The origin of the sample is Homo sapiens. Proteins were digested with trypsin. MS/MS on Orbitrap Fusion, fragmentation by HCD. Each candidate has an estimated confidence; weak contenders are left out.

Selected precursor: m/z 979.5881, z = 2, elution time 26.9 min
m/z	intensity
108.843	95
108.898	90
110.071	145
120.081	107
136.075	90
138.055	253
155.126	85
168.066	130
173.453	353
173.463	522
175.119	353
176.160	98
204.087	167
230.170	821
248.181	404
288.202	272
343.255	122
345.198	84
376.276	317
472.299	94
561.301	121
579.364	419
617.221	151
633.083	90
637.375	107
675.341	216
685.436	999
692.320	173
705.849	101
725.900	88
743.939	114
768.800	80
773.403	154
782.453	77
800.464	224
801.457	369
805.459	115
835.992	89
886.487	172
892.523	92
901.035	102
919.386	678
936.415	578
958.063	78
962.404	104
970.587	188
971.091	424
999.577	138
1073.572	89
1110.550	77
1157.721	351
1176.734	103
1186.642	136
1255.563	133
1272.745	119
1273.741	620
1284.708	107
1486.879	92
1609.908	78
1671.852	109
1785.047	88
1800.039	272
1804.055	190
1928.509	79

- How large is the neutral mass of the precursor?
  First m/z − 1.00728, then × 2: 1957.162 Da.

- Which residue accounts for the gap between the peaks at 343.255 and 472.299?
  Difference 129.044, in line with glutamate (E) (residue mass 129.043).

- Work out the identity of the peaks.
  175.119 is y1+ | 230.170 is tag ion | 288.202 is y2+ | 343.255 is b1+ | 472.299 is b2+ | 579.364 is y8++ | 637.375 is b7++ | 685.436 is y6+ | 743.939 is b9++ | 800.464 is y7+ | 801.457 is b5+ | 835.992 is b11++ | 970.587 is parent-H2O++ | 971.091 is parent-H2O++ iso1 | 1157.721 is y8+ | 1272.745 is y9+ | 1273.741 is b7+

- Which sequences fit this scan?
  (+229.16)-LETLDK(+229.16)N(+0.98)NVLAIR
Confidence in the match: confident

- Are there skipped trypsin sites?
  1; cleavage was missed after K6.

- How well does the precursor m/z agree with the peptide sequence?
  By calculation the m/z is 979.5880, which means an error of +0.1 ppm.

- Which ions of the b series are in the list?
  b1, b2, b5, b7, b9 and b11.

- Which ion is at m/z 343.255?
  The peak at m/z 343.255 is the ion b1+, which here means the first residue (L), charge 1+.